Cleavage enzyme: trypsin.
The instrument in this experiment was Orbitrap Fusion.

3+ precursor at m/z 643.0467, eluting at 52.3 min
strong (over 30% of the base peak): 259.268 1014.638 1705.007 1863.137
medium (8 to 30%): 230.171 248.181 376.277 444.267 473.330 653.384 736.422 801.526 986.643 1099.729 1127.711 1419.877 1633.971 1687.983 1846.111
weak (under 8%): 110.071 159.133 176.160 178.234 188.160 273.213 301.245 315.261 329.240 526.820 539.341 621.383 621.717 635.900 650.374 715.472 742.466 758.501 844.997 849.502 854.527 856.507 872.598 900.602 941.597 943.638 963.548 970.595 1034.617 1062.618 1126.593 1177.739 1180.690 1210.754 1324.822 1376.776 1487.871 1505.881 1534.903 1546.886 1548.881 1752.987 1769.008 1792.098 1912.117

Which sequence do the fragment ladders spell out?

Since the precursor at m/z 643.0467 has charge 3+, its neutral mass is 1926.118 Da.

y series read C-terminus first; origin at water plus a proton (19.018):
y1 376.277: +357.259 = K(+229.16)
y2 539.341: +163.064 = Y
y3 653.384: +114.043 = N
Spacing between the final y ion and MH+: 1273.74 = a gap, left open

Start at 1.007 (a proton) and follow the b series from the N-terminus:
b1 329.240: +328.233 = V with the terminal +229.16
b2 444.267: +115.027 = D
b3 801.526: +357.259 = K(+229.16)
b4 900.602: +99.076 = V
b5 1014.638: +114.036 = N

From b 1014.638, y 653.384 and the neutral mass: 260.11 = possibly L/I + M(+15.99), or P + Y

Together the steps give (tmt)-VDK(tmt)VN[gap 260.11]NYK(tmt), with each open stretch written as its mass.

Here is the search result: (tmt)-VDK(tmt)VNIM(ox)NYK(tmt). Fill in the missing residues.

260.11 = IM(ox) (calculated 260.119)
Whole peptide: calculated 1926.122 Da, measured 1926.118.

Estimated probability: 99%
Peaks accounted for:
376.28  y1
539.34  y2
653.38  y3
329.24  b1
444.27  b2
801.53  b3
900.60  b4
1014.64  b5
736.42  y4-CH4SO
849.50  y5-CH4SO
963.55  y6-CH4SO
1062.62  y7-CH4SO
1419.88  y8-CH4SO
1534.90  y9-CH4SO
1210.75  b7-CH4SO
1487.87  b9-CH4SO
301.25  a1
872.60  a4
986.64  a5
621.72  prec-CH4SO 3+
230.17  intact tag